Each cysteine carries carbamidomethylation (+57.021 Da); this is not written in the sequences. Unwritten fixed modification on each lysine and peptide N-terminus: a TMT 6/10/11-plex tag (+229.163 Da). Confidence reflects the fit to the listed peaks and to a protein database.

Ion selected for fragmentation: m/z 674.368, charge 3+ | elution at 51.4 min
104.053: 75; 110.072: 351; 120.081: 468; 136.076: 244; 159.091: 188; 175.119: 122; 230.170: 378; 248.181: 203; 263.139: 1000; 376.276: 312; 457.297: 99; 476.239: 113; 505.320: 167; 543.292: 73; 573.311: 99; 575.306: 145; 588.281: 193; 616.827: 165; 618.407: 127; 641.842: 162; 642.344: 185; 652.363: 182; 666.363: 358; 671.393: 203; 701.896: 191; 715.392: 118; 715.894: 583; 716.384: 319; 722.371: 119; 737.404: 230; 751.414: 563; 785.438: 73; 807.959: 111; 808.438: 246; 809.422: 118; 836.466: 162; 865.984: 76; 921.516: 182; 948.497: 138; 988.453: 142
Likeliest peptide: SSELRPGEFVVAIGSPF [very high, 99%]
Formula: C90[13C]4H146N21[15N]O27
Intensity explained: 44%
Cleavages seen: 8 of 16
Neutral mass: 2020.082 Da
Assigned peaks:
120.081  immonium F
230.170  cleaved tag
263.139  y2+
543.292  b8++
616.827  b9++
666.363  b10++
715.894  b11++
751.414  b12++
785.438  b5-NH3+
807.959  b13++
836.466  b14++

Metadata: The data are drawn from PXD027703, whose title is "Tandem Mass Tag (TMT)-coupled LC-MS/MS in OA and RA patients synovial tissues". The sample was obtained from Homo sapiens. Conditions of this sample: run type: fraction series; material: synovial tissue; mixed groups: rheumatoid arthritis pools and osteoarthritis pools; extract: high pH reversed-phase peptide fraction. Proteolysis was carried out with trypsin. The instrument was Q Exactive, and the fragmentation method was HCD.